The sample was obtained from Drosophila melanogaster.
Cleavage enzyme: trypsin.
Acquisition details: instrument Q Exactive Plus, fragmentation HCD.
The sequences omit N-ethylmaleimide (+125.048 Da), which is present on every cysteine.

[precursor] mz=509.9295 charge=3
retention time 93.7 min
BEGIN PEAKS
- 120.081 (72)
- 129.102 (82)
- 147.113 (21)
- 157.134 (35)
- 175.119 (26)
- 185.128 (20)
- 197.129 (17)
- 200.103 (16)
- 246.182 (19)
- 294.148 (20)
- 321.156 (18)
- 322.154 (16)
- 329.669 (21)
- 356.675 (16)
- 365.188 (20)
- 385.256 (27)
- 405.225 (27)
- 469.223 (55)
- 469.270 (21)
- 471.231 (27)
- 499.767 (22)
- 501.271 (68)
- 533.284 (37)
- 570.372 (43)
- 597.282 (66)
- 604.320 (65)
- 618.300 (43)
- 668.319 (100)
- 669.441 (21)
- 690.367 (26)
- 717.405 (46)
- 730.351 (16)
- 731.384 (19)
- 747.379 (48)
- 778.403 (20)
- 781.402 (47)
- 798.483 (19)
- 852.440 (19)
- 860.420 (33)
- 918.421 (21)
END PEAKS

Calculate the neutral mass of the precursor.
That works out to 1526.767 Da: (m/z − 1.00728) × 3.

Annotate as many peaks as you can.
mz,ion
668.32,y5
120.08,Imm-F
597.28,y4
604.32,y5-CH4SO
469.22,y3
747.38,b7
781.40,y6
717.41,y6-CH4SO
618.30,y11-NH3++
533.28,y4-CH4SO
157.13,int. AL-CO
405.23,y3-CH4SO
175.12,y1
329.67,b6-H2O++
365.19,b7-H2O++
185.13,int. AL
852.44,y7
322.15,y2
200.10,int. AQ
730.35,b7-NH3

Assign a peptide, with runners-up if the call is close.
FKGNQTALAQFM[+15.9949]R
Certainty: confident, 98%
Probable second peptide in the scan: RANEFIEVGKPLR (3+), giving y3 385.26, b4 471.23, y5 570.37, y6 669.44, b6 731.38, y7 798.48